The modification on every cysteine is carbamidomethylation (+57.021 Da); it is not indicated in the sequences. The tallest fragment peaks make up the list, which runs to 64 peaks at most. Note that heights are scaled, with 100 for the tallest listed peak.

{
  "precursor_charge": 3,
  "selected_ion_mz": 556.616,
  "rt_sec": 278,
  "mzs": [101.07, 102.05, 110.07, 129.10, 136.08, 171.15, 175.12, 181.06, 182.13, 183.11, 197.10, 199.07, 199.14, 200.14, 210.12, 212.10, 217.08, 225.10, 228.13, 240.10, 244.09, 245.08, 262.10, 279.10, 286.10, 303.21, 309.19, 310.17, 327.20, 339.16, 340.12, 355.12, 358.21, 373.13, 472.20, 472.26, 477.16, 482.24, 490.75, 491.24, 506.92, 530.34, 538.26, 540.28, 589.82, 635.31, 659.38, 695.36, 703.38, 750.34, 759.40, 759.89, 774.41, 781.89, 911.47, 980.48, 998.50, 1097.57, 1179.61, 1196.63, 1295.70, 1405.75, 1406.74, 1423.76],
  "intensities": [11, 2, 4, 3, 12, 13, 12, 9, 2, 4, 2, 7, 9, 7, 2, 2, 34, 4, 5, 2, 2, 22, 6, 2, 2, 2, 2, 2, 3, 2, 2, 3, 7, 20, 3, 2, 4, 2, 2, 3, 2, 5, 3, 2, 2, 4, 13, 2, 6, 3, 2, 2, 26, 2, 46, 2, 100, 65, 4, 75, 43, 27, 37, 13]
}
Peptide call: DEQVVVSHDENLKR (confidence 0.99)
Modifications: none
Formula: C69H114N22O26
Neutral mass: 1666.826 Da
Peak assignments:
101.07	immonium Q
102.05	immonium E
110.07	immonium H
171.15	int. VV-CO
175.12	y_1
197.10	int. SH-CO
199.14	int. VV
200.14	y_3-NH3++
217.08	a_2
225.10	int. SH
228.13	int. QV
244.09	int. EN
245.08	b_2
303.21	y_2
327.20	int. QVV
340.12	int. SHD
355.12	b_3-H2O
373.13	b_3
472.20	b_4
490.75	y_8-H2O++
491.24	y_8-NH3++
530.34	y_4
540.28	y_9-H2O++
589.82	y_10-H2O++
659.38	y_5
703.38	y_12-H2O++
774.41	y_6
911.47	y_7
980.48	y_8-H2O
998.50	y_8
1097.57	y_9
1179.61	y_10-NH3
1196.63	y_10
1295.70	y_11
1405.75	y_12-H2O
1406.74	y_12-NH3
1423.76	y_12

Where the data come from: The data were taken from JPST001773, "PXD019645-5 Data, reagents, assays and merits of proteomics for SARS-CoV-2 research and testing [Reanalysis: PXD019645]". The protease here was trypsin. The instrument used was Orbitrap Fusion Lumos.